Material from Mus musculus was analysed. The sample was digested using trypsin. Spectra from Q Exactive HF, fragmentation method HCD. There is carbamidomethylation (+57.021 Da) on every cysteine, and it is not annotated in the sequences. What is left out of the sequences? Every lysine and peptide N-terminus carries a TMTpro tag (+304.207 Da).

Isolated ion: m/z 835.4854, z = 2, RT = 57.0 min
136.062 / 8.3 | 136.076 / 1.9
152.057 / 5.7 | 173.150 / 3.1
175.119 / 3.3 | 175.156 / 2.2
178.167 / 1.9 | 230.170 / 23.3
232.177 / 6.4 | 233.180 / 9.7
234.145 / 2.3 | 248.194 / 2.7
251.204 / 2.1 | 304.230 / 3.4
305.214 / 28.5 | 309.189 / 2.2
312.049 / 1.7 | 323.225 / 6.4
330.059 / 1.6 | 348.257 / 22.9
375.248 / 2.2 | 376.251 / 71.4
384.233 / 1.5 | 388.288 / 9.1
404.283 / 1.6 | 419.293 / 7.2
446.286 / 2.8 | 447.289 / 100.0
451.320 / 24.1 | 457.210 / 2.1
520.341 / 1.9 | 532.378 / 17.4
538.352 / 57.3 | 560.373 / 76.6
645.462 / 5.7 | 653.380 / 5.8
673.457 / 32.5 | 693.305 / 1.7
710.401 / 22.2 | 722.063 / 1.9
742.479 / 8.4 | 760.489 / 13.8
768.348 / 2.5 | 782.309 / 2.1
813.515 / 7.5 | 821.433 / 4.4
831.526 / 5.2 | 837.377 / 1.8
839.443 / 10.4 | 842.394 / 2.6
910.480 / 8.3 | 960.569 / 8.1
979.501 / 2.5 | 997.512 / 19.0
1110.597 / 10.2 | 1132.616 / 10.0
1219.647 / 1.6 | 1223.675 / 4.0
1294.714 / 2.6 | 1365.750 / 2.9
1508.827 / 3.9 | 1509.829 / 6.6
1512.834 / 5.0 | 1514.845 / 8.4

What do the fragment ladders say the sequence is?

The precursor appears at m/z 835.4854 with charge 2+; its neutral mass is 1668.956 Da.

Reading from the C-terminal end, the y series starts at water plus a proton (19.018):
y1 451.320: +432.302 = K(+304.21)
y2 538.352: +87.032 = S
y3 653.380: +115.028 = D
y4 710.401: +57.021 = G
y5 839.443: +129.042 = E
y6 910.480: +71.037 = A
y7 997.512: +87.032 = S
y8 1110.597: +113.085 = L/I
y9 1223.675: +113.078 = L/I
y10 1294.714: +71.039 = A
Last y ion to whole peptide (MH+): 375.25 = A with the terminal +304.21

Start at 1.007 (a proton) and follow the b series from the N-terminus:
b1 376.251: +375.244 = A with the terminal +304.21
b2 447.289: +71.038 = A
b3 560.373: +113.084 = L/I
b4 673.457: +113.084 = L/I
b5 760.489: +87.032 = S
b6 831.526: +71.037 = A
b7 960.569: +129.043 = E
b9 1132.616: +172.047 = possibly D + G
b10 1219.647: +87.031 = S
Spacing between the final b ion and MH+ minus water: 432.31 = K(+304.21)

Calculated mass 1668.954 Da; matched peptide AAIISAEGDSK. The steps do not tell L from I, so the letters chosen there are not shown by the ladders.

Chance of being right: 99%
Marked peaks: 451.32 (y1), 538.35 (y2), 653.38 (y3), 710.40 (y4), 839.44 (y5), 910.48 (y6), 997.51 (y7), 1110.60 (y8), 1223.68 (y9), 1294.71 (y10), 376.25 (b1), 447.29 (b2), 560.37 (b3), 673.46 (b4), 760.49 (b5), 831.53 (b6), 960.57 (b7), 1132.62 (b9), 1219.65 (b10), 520.34 (y2-H2O), 821.43 (y5-H2O), 979.50 (y7-H2O), 742.48 (b5-H2O), 813.52 (b6-H2O), 348.26 (a1), 419.29 (a2), 532.38 (a3), 645.46 (a4), 305.21 (whole tag)